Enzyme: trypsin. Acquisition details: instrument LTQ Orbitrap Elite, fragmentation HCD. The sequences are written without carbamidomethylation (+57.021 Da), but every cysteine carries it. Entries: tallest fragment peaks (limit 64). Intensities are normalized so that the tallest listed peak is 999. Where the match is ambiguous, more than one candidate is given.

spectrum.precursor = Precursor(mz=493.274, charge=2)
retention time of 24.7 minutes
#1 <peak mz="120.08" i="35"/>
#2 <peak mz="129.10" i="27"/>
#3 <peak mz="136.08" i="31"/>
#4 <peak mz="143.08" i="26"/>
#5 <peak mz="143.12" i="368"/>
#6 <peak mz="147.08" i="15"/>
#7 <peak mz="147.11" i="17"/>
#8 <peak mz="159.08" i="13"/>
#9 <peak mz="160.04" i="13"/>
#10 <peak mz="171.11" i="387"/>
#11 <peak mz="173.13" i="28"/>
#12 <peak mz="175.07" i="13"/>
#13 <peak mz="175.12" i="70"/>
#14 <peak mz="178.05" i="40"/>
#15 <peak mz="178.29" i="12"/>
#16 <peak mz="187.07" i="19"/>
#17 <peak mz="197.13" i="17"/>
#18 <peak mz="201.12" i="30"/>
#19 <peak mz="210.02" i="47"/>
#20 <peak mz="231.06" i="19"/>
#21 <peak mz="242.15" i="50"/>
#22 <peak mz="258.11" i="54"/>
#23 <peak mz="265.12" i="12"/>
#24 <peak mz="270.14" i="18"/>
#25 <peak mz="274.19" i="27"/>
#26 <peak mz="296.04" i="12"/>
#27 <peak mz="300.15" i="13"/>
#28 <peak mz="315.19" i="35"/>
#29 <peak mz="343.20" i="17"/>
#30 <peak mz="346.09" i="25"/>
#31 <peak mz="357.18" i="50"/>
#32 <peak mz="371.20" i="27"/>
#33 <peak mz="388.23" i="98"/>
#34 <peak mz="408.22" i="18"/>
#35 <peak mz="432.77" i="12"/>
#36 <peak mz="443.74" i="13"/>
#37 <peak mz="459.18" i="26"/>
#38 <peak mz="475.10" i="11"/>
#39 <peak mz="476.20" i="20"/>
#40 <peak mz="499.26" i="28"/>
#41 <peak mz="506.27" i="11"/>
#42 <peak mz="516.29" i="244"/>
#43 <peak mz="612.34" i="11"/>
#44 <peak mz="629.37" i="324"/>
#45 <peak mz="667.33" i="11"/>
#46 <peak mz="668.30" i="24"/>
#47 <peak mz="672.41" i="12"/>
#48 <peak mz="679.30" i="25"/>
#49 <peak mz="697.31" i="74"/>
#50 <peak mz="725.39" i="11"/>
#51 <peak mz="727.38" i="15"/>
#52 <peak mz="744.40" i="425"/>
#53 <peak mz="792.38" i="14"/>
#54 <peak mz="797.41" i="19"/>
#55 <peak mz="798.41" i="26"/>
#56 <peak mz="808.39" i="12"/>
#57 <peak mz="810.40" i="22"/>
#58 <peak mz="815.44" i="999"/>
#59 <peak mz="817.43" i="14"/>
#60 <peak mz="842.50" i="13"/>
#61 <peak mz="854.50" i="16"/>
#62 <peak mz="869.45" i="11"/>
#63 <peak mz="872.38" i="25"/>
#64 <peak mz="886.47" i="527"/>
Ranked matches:
  VAADLQNVR	0.99
PTMs: none | Monoisotopic mass: 984.5352 Da | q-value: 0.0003
Matched peaks:
815.44  y7
886.47  y8
744.40  y6
171.11  b2
143.12  a2
629.37  y5
516.29  y4
388.23  y3
175.12  y1
258.11  int(AAD)
357.18  b4
242.15  b3
315.19  y5(2+)
499.26  y4-NH3
274.19  y2
798.41  y7-NH3
143.08  int(AA)
187.07  int(AD)
408.22  y7(2+)
727.38  y6-NH3
300.15  int(ADL)
443.74  y8(2+)
159.08  int(AD-CO)
869.45  y8-NH3
612.34  y5-NH3